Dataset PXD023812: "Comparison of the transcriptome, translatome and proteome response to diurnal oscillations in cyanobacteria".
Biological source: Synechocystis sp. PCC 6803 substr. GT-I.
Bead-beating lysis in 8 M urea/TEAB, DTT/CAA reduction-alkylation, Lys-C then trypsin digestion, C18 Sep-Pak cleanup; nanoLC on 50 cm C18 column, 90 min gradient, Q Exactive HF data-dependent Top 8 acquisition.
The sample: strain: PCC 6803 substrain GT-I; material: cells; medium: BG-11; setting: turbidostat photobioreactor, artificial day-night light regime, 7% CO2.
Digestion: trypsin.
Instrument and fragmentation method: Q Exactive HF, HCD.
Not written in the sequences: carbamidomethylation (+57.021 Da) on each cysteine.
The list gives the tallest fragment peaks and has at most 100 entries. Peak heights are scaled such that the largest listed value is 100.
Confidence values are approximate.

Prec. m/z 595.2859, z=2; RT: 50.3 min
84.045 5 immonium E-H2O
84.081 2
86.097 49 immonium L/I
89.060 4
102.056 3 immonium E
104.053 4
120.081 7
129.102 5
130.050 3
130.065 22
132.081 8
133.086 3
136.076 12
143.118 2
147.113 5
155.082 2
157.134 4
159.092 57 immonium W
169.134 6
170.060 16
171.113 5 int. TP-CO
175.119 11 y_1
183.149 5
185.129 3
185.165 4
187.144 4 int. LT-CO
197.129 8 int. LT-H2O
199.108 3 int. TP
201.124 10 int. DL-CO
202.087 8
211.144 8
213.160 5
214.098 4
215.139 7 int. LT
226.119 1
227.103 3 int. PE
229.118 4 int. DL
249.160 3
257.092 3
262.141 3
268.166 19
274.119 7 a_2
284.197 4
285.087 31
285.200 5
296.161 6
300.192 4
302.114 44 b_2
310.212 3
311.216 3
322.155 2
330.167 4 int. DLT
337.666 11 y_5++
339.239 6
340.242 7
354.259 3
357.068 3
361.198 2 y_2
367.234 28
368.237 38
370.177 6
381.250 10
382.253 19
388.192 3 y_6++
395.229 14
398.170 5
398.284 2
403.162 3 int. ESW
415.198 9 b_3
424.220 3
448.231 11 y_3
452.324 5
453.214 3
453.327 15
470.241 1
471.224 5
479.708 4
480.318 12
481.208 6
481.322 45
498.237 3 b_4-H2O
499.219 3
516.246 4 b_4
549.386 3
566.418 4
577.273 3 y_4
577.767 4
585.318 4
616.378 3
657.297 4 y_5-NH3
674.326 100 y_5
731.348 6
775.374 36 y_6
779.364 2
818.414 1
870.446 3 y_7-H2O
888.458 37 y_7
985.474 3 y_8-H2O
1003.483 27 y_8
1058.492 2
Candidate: WDLTPESWR
How sure: confident, 99%
Modified residues: none; Precursor error: +0.7 ppm; Cleavages seen: 8 of 8; Protein match: Slr2125 protein (slr2125, P73992); Protein positions: 29-37; Precursor neutral mass: 1188.557 Da